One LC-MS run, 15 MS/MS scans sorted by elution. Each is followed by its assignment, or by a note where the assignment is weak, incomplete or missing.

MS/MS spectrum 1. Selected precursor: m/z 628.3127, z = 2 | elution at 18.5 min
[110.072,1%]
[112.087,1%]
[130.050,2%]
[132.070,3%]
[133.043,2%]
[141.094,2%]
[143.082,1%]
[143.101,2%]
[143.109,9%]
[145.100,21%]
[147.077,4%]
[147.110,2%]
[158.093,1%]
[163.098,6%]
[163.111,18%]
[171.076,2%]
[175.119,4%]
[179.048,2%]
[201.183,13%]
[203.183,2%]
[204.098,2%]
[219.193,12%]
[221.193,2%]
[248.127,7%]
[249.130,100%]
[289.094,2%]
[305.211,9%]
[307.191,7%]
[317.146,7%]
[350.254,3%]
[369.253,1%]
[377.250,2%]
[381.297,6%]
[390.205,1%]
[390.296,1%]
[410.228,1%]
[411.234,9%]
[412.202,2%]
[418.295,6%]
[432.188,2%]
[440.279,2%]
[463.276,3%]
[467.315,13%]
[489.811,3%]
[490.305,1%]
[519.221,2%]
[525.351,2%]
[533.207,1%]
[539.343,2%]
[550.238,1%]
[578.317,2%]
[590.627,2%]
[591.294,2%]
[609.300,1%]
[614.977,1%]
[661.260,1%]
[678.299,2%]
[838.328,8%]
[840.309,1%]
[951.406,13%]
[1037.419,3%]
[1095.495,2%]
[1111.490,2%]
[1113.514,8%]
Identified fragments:
m/z 175.119: y1+ +R
m/z 390.205: y3+ +QS
m/z 550.238: y4+ +C(+57.02)
m/z 678.299: y5+ +Q
m/z 838.328: y6+ +C(+57.02)
m/z 418.295: b1+ +(+304.21)-L
m/z 578.317: b2+ +C(+57.02)
m/z 158.093: y1-NH3+
m/z 533.207: y4-NH3+
m/z 661.260: y5-NH3+
m/z 390.296: a1+
m/z 112.087: Imm-R-NH3
m/z 133.043: Imm-C(cam)
m/z 305.211: cleaved tag
Possible sequences:
- (+304.21)-LC(+57.02)QC(+57.02)QSR: 90%
Precursor mass error: -0.6 ppm
Matched intensity: 11%
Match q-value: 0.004
Protein: DnaJ-like protein subfamily C member 3 (C7M84_008963, A0A3R7SS71)
Protein positions: 286-292
Stretches of unproven order: Q5-S6

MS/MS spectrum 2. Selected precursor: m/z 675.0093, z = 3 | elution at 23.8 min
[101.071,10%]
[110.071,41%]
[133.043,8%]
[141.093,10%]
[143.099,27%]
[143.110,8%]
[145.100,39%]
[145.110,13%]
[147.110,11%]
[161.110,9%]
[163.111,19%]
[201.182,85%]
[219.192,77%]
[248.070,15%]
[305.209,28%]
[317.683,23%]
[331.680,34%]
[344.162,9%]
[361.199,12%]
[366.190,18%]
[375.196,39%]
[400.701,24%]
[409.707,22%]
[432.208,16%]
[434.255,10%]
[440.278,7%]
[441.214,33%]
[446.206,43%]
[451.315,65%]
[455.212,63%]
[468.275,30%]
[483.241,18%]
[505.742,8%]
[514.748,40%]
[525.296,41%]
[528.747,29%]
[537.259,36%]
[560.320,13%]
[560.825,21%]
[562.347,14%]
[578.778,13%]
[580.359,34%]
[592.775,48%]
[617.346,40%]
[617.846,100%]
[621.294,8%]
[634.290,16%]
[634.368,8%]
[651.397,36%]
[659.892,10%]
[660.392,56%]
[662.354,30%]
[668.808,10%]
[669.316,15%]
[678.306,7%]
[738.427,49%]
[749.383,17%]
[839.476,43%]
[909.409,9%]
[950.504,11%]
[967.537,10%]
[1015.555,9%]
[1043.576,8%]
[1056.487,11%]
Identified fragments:
m/z 451.315: y1+ +K(+304.21)
m/z 580.359: y2+ +E
m/z 651.397: y3+ +A
m/z 738.427: y4+ +S
m/z 839.476: y5+ +T
m/z 967.537: y6+ +Q
m/z 468.275: b1+ +(+304.21)-Y
m/z 525.296: b2+ +G
m/z 662.354: b3+ +H
m/z 331.680: b3++
m/z 749.383: b4+ +S
m/z 375.196: b4++
m/z 909.409: b5+ +C(+57.02)
m/z 455.212: b5++
m/z 1056.487: b6+ +F
m/z 528.747: b6++
m/z 592.775: b7++ +Q
m/z 562.347: y2-H2O+
m/z 950.504: y6-NH3+
m/z 366.190: b4-H2O++
m/z 446.206: b5-H2O++
m/z 634.290: b8-H2O++
m/z 678.306: b9-NH3++
m/z 440.278: a1+
m/z 248.070: internal SC(+57.02)
m/z 101.071: Imm-Q
m/z 110.071: Imm-H
m/z 133.043: Imm-C(cam)
m/z 305.209: cleaved tag
Possible sequences:
- (+304.21)-YGHSC(+57.02)FQTSAEK(+304.21): 99%
Precursor mass error: -1.5 ppm
Matched intensity: 48%
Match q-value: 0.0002
Protein: Ribosomal protein L3 (C7M84_022333, A0A3R7PW55)
Protein positions: 374-385
Stretches of unproven order: none

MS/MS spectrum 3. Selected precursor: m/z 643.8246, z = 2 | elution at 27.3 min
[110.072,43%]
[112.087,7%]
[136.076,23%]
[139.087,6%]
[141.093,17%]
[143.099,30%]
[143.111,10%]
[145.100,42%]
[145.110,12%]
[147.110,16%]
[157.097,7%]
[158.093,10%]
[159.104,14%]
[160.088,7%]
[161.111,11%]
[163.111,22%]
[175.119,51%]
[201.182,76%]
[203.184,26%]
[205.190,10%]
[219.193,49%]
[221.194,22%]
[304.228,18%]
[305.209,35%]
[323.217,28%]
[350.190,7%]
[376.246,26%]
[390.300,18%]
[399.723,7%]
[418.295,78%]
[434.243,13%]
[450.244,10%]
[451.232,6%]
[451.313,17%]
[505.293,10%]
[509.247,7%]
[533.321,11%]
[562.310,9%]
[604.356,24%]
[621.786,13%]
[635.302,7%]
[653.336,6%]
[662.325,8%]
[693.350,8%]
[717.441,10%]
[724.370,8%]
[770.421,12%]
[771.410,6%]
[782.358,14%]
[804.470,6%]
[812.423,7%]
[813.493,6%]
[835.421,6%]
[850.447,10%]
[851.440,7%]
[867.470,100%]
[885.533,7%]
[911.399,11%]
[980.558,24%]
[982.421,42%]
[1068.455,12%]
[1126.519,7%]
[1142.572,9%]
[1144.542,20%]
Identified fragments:
m/z 175.119: y1+ +R
m/z 509.247: y4+ +GYN
m/z 782.358: y6+ +SW
m/z 911.399: y7+ +E
m/z 376.246: b1+ +(+304.21)-A
m/z 505.293: b2+ +E
m/z 835.421: b5+ +SWG
m/z 158.093: y1-NH3+
m/z 112.087: Imm-R-NH3
m/z 136.076: Imm-Y
Possible sequences:
- (+304.21)-AESWGYNR: 90%
Precursor mass error: -0.9 ppm
Matched intensity: 14%
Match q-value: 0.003
Stretches of unproven order: S3-W4, Y6-N7

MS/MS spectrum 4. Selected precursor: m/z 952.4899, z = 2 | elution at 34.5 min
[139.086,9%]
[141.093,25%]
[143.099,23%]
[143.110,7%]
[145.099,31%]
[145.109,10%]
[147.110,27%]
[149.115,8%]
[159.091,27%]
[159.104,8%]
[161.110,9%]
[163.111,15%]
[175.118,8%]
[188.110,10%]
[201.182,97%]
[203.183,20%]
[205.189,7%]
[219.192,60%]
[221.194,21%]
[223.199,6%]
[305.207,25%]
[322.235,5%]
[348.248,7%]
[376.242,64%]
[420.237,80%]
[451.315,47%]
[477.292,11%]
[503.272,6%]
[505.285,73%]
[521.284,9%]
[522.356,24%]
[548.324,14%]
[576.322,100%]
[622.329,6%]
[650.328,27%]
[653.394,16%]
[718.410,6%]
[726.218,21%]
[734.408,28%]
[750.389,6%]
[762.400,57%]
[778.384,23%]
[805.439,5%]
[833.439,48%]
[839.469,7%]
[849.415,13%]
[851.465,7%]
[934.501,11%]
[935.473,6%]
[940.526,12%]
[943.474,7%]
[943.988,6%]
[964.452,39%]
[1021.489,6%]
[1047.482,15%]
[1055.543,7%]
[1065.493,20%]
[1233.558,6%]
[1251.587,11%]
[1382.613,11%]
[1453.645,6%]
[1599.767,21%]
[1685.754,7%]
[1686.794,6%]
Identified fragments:
m/z 451.315: y1+ +K(+304.21)
m/z 522.356: y2+ +A
m/z 653.394: y3+ +M
m/z 839.469: y4+ +W
m/z 940.526: y5+ +T
m/z 1055.543: y6+ +D
m/z 420.237: b1+ +(+304.21)-D
m/z 521.284: b2+ +T
m/z 650.328: b3+ +E
m/z 778.384: b4+ +Q
m/z 849.415: b5+ +A
m/z 964.452: b6+ +D
m/z 1065.493: b7+ +T
m/z 1251.587: b8+ +W
m/z 1382.613: b9+ +M
m/z 1453.645: b10+ +A
m/z 503.272: b2-H2O+
m/z 1047.482: b7-H2O+
m/z 1233.558: b8-H2O+
m/z 622.329: a3+
m/z 750.389: a4+
m/z 943.474: prec-H2O++
m/z 159.091: Imm-W
Possible sequences:
- (+304.21)-DTEQADTWMAK(+304.21): 99%
Precursor mass error: +2.4 ppm
Matched intensity: 31%
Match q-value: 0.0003
Protein: Spectrin alpha chain (C7M84_018870, A0A3R7LUE4)
Protein positions: 479-489
Stretches of unproven order: none

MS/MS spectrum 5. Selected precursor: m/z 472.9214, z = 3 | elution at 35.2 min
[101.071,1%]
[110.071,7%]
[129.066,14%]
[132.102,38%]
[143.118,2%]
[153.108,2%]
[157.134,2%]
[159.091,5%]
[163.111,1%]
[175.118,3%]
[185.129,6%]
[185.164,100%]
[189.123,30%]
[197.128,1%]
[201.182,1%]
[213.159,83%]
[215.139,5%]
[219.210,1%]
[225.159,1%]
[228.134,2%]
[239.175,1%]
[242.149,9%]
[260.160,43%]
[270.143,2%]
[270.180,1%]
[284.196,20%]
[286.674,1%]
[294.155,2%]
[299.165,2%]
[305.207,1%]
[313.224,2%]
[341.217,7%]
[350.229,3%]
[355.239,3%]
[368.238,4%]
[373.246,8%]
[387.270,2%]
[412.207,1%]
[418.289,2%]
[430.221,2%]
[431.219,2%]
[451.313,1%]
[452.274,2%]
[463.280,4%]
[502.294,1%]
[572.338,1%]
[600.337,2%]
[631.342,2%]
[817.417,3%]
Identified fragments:
m/z 175.118: y1+ +R
m/z 387.270: y3+ +LV
m/z 502.294: y4+ +D
m/z 631.342: y5+ +E
m/z 817.417: y6+ +W
m/z 463.280: b2+ +(+304.21)-TG
m/z 600.337: b3+ +H
m/z 572.338: a3+
m/z 110.071: Imm-H
m/z 159.091: Imm-W
Possible sequences:
- (+304.21)-TGHWEDLVR: 90%
Precursor mass error: -2.9 ppm
Matched intensity: 7%
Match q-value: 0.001
Stretches of unproven order: T1-G2, L7-V8

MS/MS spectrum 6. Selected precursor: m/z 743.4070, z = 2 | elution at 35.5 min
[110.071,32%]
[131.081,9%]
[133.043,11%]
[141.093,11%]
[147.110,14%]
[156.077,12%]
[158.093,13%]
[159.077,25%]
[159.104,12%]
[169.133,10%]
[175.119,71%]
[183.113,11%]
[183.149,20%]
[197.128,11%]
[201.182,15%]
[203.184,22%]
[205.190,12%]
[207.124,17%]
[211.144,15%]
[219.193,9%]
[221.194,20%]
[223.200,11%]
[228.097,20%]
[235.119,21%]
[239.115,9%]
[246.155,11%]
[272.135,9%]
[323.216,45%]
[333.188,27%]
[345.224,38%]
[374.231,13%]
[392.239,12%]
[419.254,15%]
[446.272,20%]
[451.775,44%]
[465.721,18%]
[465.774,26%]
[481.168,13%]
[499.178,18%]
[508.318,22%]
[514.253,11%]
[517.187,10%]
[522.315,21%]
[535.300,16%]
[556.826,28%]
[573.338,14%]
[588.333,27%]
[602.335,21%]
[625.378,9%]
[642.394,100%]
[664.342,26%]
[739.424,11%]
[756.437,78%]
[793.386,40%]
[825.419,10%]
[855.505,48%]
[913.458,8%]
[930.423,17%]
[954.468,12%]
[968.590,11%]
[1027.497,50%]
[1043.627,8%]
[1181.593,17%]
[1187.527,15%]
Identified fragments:
m/z 175.119: y1+ +R
m/z 345.224: y3+ +GL
m/z 573.338: y5+ +LD
m/z 825.419: y7+ +HD
m/z 954.468: y8+ +E
m/z 419.254: b1+ +(+304.21)-N
m/z 913.458: b5+
m/z 158.093: y1-NH3+
m/z 1181.593: b8-NH3+
m/z 110.071: Imm-H
Possible sequences:
- (+304.21)-NLEHDLDGLR: 45%
- (+304.21)-NLEHDIDGLR: 45%
Mass alone cannot separate the I and L versions.

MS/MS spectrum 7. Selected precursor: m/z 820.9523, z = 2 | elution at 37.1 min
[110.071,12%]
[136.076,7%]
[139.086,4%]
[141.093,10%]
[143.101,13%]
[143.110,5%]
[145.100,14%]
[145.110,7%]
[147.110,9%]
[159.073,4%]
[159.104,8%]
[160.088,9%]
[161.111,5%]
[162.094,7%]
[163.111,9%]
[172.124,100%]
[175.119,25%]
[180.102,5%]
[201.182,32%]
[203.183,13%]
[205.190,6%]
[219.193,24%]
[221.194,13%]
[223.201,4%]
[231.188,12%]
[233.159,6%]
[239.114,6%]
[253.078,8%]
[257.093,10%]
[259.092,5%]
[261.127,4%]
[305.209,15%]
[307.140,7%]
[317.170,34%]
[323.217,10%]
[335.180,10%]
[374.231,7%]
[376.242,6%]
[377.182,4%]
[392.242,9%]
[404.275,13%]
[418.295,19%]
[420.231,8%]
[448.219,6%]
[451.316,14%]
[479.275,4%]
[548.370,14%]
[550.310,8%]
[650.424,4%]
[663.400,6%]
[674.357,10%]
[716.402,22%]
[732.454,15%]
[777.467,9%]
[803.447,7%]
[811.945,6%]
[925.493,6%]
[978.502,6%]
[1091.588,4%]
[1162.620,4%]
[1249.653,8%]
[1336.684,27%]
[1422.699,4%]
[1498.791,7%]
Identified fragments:
m/z 175.119: y1+ +R
m/z 716.402: y6+
m/z 978.502: y8+ +FD
m/z 1091.588: y9+ +L
m/z 1162.620: y10+ +A
m/z 1249.653: y11+ +S
m/z 392.242: b1+ +(+304.21)-S
m/z 479.275: b2+ +S
m/z 550.310: b3+ +A
m/z 663.400: b4+ +L
m/z 925.493: b6+ +FD
m/z 811.945: prec-H2O++
Possible sequences:
- (+304.21)-SSALFDQQVVSR: 90%
Precursor mass error: +3.9 ppm
Matched intensity: 15%
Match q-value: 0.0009
Protein: Wiskott-Aldrich syndrome protein family member (C7M84_001976, A0A3R7PQC4)
Protein positions: 121-132
Stretches of unproven order: F5-D6, Q7-S11

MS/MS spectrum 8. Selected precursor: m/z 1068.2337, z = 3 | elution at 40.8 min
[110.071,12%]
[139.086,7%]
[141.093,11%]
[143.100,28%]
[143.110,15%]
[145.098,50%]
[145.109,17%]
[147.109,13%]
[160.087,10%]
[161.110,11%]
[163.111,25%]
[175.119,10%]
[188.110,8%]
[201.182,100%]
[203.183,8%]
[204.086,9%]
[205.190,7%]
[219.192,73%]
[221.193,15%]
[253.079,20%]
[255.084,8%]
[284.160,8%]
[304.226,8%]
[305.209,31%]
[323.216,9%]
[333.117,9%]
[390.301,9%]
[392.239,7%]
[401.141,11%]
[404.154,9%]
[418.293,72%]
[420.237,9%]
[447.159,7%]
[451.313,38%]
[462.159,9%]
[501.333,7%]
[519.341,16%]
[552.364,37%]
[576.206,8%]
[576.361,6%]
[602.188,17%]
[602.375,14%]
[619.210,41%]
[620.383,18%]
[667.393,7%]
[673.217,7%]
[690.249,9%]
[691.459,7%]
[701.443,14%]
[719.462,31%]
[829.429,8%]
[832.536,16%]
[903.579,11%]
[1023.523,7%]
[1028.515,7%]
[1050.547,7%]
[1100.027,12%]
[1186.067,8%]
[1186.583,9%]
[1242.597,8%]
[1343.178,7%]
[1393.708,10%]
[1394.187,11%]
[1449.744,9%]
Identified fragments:
m/z 451.313: y1+ +K(+304.21)
m/z 552.364: y2+ +T
m/z 667.393: y3+ +D
m/z 829.429: y11++
m/z 1100.027: y17++
m/z 1186.067: y19++ +AT
m/z 1242.597: y20++ +I
m/z 418.293: b1+ +(+304.21)-I
m/z 519.341: b2+ +T
m/z 620.383: b3+ +T
m/z 719.462: b4+ +V
m/z 832.536: b5+ +I
m/z 903.579: b6+ +A
m/z 501.333: b2-H2O+
m/z 602.375: b3-H2O+
m/z 701.443: b4-H2O+
m/z 390.301: a1+
m/z 691.459: a4+
m/z 305.209: cleaved tag
Possible sequences:
- (+304.21)-ITTVIATPGQGSDRPQEVSYMDTK(+304.21): 90%
Precursor mass error: -0.3 ppm
Matched intensity: 34%
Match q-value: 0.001
Protein: GSK3beta (GSK3beta, A0A1S6LQ19)
Protein positions: 35-58
Stretches of unproven order: P8-D13, R14-M21

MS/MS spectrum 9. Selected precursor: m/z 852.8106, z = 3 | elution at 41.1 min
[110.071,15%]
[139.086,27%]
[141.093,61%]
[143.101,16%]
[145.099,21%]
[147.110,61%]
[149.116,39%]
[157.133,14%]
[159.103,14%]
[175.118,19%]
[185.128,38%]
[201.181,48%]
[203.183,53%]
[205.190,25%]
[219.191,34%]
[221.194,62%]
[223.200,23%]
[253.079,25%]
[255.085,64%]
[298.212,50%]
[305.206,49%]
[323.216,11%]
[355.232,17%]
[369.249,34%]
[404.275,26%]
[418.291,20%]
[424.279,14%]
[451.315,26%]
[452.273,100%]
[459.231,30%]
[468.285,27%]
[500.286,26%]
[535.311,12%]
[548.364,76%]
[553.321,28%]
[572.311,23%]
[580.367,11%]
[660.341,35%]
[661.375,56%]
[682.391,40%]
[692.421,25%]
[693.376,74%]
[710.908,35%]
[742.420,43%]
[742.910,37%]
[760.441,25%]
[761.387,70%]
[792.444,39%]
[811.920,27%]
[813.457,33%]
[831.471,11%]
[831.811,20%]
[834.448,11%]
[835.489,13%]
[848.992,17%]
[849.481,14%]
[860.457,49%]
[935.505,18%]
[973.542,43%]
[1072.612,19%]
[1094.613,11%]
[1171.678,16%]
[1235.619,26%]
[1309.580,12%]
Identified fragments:
m/z 175.118: y1+ +R
m/z 660.341: y8+
m/z 761.387: y9+ +T
m/z 860.457: y10+ +V
m/z 973.542: y11+ +L
m/z 1072.612: y12+ +V
m/z 1171.678: y13+ +V
m/z 500.286: b3++ +(+304.21)-M(+15.99)K(+304.21)D
m/z 693.376: b7++
m/z 742.910: b8++ +V
m/z 792.444: b9++ +V
m/z 848.992: b10++ +L
Possible sequences:
- (+304.21)-M(+15.99)K(+304.21)DITGDVVLVTGGGSGIGR: 90%
Precursor mass error: -4.0 ppm
Matched intensity: 22%
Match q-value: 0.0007
Protein: Putative epidermal retinol dehydrogenase 2-like isoform X1 (C7M84_014524, A0A423ST77)
Protein positions: 157-176
Stretches of unproven order: M1-D3, I4-D7, G13-G19

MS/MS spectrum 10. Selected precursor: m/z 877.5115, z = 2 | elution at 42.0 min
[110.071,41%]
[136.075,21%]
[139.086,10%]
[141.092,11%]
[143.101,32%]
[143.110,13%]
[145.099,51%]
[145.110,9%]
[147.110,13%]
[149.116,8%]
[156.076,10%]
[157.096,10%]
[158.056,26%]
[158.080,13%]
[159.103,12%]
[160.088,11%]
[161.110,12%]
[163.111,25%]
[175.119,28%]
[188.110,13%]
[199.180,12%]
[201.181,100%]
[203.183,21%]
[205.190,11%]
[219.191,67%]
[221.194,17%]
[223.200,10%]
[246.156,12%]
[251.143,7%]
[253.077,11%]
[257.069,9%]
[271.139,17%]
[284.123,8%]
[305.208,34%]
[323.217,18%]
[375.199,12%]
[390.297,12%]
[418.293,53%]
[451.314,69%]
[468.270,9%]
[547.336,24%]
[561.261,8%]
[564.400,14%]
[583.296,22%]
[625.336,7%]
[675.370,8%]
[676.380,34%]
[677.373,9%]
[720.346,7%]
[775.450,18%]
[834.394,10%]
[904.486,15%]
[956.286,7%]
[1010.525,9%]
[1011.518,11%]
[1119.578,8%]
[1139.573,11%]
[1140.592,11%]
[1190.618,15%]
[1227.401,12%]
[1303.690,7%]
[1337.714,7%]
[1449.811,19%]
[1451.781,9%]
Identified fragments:
m/z 451.314: y1+ +K(+304.21)
m/z 564.400: y2+ +L
m/z 418.293: b1+ +(+304.21)-L
m/z 547.336: b2+ +E
m/z 676.380: b3+ +E
m/z 775.450: b4+ +V
m/z 904.486: b5+ +E
m/z 1119.578: b7+ +TN
m/z 1190.618: b8+ +A
m/z 1303.690: b9+ +L
m/z 390.297: a1+
m/z 305.208: cleaved tag
Possible sequences:
- (+304.21)-LEEVETNALK(+304.21): 99%
Precursor mass error: +0.1 ppm
Matched intensity: 26%
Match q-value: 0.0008
Protein: Paramyosin (C7M84_008709, A0A3R7M4R5)
Protein positions: 386-395
Stretches of unproven order: T6-N7

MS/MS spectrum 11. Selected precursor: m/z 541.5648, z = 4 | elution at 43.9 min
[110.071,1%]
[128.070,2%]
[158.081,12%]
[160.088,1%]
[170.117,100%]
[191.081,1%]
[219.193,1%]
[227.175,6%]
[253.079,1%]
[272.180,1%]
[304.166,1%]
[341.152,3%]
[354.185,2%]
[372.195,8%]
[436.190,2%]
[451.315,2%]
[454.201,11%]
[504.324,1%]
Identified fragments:
m/z 451.315: y1+ +K(+304.21)
m/z 110.071: Imm-H
Possible sequences:
- (+304.21)-HLNLPVFNSVSEAK(+304.21): 60%

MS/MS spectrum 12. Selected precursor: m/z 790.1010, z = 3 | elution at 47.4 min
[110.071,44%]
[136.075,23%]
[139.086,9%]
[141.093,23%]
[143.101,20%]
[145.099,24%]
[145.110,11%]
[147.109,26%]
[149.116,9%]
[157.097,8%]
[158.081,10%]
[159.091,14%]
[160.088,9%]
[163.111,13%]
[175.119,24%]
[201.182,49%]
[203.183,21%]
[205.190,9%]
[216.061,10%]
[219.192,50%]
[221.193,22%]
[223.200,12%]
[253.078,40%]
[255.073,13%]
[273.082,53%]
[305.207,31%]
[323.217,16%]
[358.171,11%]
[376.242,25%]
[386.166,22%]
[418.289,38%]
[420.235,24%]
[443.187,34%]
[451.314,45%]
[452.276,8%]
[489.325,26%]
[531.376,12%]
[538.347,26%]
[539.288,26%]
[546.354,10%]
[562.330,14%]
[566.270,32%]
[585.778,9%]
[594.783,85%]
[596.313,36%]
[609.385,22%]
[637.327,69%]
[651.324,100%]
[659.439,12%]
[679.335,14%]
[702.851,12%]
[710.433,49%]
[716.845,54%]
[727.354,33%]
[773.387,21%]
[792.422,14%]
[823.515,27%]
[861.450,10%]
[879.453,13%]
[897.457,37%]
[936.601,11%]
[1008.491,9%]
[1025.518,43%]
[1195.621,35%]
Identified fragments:
m/z 451.314: y1+ +K(+304.21)
m/z 538.347: y2+ +S
m/z 609.385: y3+ +A
m/z 710.433: y4+ +T
m/z 823.515: y5+ +I
m/z 936.601: y6+ +L
m/z 420.235: b1+ +(+304.21)-D
m/z 679.335: b3+ +MQ
m/z 792.422: b4+ +L
m/z 879.453: b5+ +S
m/z 566.270: b7++ +HD
m/z 594.783: b8++ +G
m/z 651.324: b9++ +L
m/z 716.845: b10++ +M
m/z 773.387: b11++ +L
m/z 585.778: b8-H2O++
m/z 110.071: Imm-H
Possible sequences:
- (+304.21)-DMQLSHDGLMLITASK(+304.21): 99%
Precursor mass error: +2.5 ppm
Matched intensity: 36%
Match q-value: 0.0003
Stretches of unproven order: M2-Q3, H6-D7

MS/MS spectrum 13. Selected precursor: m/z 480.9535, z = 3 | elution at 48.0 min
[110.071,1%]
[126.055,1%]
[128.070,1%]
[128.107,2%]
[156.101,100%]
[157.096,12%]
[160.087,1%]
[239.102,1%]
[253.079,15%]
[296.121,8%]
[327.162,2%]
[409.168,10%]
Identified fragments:
m/z 110.071: Imm-H
Possible sequences:
- (+304.21)-GLAEILDIHR: 60%

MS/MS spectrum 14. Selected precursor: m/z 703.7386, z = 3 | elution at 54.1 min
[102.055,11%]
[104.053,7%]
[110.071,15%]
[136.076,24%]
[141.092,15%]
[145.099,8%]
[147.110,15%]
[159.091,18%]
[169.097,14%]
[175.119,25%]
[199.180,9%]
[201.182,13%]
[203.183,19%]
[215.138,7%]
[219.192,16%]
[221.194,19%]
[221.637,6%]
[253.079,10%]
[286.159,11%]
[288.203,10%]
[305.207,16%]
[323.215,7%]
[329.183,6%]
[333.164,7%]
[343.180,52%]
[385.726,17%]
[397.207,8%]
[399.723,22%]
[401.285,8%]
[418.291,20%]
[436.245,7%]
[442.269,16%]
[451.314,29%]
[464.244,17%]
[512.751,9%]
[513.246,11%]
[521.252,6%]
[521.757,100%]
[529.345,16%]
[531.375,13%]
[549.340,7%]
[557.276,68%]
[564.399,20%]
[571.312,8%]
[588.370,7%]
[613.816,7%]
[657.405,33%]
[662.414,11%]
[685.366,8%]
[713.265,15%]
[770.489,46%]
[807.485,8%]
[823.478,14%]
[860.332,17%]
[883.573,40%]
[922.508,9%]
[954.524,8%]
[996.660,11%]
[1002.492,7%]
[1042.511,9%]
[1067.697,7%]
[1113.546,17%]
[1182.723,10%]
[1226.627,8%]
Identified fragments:
m/z 175.119: y1+ +R
m/z 288.203: y2+ +L
m/z 401.285: y3+ +L
m/z 529.345: y4+ +Q
m/z 657.405: y5+ +Q
m/z 770.489: y6+ +L
m/z 883.573: y7+ +L
m/z 996.660: y8+ +L
m/z 1067.697: y9+ +A
m/z 1182.723: y10+ +D
m/z 442.269: b1+ +(+304.21)-H
m/z 221.637: b1++
m/z 571.312: b2+ +E
m/z 286.159: b2++
m/z 685.366: b3+ +N
m/z 343.180: b3++
m/z 399.723: b4++ +L
m/z 464.244: b5++ +E
m/z 1042.511: b6+ +D
m/z 521.757: b6++
m/z 1113.546: b7+ +A
m/z 557.276: b7++
m/z 1226.627: b8+ +L
m/z 613.816: b8++
m/z 512.751: b6-H2O++
m/z 513.246: b6-NH3++
m/z 102.055: Imm-E
m/z 110.071: Imm-H
Possible sequences:
- (+304.21)-HENLEDALLLQQLLR: 99%
Precursor mass error: +2.0 ppm
Matched intensity: 57%
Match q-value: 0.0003
Stretches of unproven order: none

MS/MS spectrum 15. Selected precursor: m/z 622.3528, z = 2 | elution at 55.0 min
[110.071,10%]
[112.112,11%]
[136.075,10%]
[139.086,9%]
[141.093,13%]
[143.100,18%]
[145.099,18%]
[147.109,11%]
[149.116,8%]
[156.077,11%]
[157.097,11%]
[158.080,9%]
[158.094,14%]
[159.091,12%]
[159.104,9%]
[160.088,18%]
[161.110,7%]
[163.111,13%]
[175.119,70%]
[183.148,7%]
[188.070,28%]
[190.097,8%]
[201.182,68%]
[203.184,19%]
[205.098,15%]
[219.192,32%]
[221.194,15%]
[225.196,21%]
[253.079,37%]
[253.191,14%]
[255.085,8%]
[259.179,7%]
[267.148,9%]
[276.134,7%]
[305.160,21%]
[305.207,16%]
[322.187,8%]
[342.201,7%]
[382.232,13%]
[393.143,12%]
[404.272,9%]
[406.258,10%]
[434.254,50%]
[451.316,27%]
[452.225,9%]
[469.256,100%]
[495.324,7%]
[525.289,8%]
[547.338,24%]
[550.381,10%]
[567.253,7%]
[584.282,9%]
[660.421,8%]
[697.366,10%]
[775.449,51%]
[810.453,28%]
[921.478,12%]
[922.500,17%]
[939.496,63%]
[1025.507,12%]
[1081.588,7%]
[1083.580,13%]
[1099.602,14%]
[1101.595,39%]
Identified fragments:
m/z 175.119: y1+ +R
m/z 322.187: y2+ +F
m/z 469.256: y3+ +F
m/z 584.282: y4+ +D
m/z 697.366: y5+ +L
m/z 810.453: y6+ +L
m/z 434.254: b1+ +(+304.21)-E
m/z 547.338: b2+ +L
m/z 660.421: b3+ +L
m/z 775.449: b4+ +D
m/z 158.094: y1-NH3+
m/z 305.160: y2-NH3+
m/z 452.225: y3-NH3+
m/z 567.253: y4-NH3+
m/z 406.258: a1+
m/z 342.201: internal LLD
Possible sequences:
- (+304.21)-ELLDFFR: 99%
Precursor mass error: -0.4 ppm
Matched intensity: 36%
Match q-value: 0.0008
Stretches of unproven order: none

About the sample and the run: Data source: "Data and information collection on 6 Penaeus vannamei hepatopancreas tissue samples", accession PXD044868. Material from Penaeus vannamei was analysed. Experimental condition: material: hepatopancreas; treatment: white spot syndrome virus infection; time: 12 h post infection. Peptides were produced with trypsin as the protease. Instrument of acquisition: Q Exactive HF.